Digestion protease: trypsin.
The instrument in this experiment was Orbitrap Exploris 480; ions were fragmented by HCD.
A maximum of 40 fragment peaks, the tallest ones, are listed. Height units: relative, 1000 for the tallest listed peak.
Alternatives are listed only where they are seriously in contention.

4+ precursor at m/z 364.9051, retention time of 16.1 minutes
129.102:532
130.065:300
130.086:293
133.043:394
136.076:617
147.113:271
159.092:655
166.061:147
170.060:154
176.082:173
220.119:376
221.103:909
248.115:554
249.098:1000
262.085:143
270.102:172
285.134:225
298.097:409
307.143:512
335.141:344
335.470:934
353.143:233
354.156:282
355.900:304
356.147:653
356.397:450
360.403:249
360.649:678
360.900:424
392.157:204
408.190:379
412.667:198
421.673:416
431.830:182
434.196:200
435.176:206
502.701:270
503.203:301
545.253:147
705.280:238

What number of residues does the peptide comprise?
It has 10 residues.

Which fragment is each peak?
147.113 y1
307.143 y2
408.190 y3
545.253 y4
705.280 y5
353.143 y5^2
421.673 y6^2
503.203 y7^2
129.102 y1-H2O
130.086 y1-NH3
412.667 y6-H2O^2
248.115 b2-H2O
249.098 b2-NH3
434.196 b3-H2O
435.176 b3-NH3
360.403 prec-H2O^4
360.649 prec-NH3^4
262.085 int. TC[+57.0215]
270.102 int. HC[+57.0215]-CO
298.097 int. HC[+57.0215]
133.043 C(cam) immonium
136.076 Y immonium
159.092 W immonium
360.900 prec-NH3^4 iso1

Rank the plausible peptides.
QHWYHC[+57.0215]HTC[+57.0215]K 0.99

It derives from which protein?
Protein purity of essence (LOC113494523, A0A7E5VK81), residues 1754 to 1763.

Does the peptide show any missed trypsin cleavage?
Zero.